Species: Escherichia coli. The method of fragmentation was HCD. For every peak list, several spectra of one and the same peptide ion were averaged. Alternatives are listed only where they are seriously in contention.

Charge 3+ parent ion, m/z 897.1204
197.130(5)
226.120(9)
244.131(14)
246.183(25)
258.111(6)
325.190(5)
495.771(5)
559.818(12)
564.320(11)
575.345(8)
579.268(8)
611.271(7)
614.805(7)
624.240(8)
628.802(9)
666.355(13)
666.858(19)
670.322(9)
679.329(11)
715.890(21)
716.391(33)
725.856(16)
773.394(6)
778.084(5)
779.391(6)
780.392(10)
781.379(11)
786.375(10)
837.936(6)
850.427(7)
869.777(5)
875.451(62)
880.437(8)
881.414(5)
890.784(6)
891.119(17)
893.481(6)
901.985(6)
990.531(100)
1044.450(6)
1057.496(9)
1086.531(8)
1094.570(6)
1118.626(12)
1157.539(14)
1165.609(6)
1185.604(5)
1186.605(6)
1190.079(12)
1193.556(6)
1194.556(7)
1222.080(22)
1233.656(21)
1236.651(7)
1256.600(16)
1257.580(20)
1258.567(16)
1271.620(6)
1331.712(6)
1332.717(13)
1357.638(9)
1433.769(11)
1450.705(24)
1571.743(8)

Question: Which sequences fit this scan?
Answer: AGNDHEKEYLVTVDKPITDEFIR - firm

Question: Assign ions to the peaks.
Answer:
  990.531 y(8)
  1233.656 y(10)
  666.858 y(11)++
  891.119 precursor-H2O+++
  1256.600 b(11)
  1157.539 b(10)
  244.131 internal-DK
  1332.717 y(11)
  559.818 y(9)++
  1118.626 y(9)
  564.320 y(4)
  1433.769 y(12)
  780.392 y(6)
  786.375 b(14)++
  1357.638 b(12)
  670.322 b(12)-H2O++
  628.802 b(11)++
  579.268 b(10)++
  1571.743 b(14)
  624.240 b(6)
  850.427 b(15)++
  893.481 y(7)
  1044.450 b(9)
  495.771 y(8)++

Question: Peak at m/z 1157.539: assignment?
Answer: Peak at m/z 1157.539, assigned b(10): the first 10 residues (AGNDHEKEYL), charge 1+.

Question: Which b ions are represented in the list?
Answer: b6, b9, b10, b11, b12, b14 and b15.

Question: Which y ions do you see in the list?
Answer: y4, y6, y7, y8, y9, y10, y11 and y12.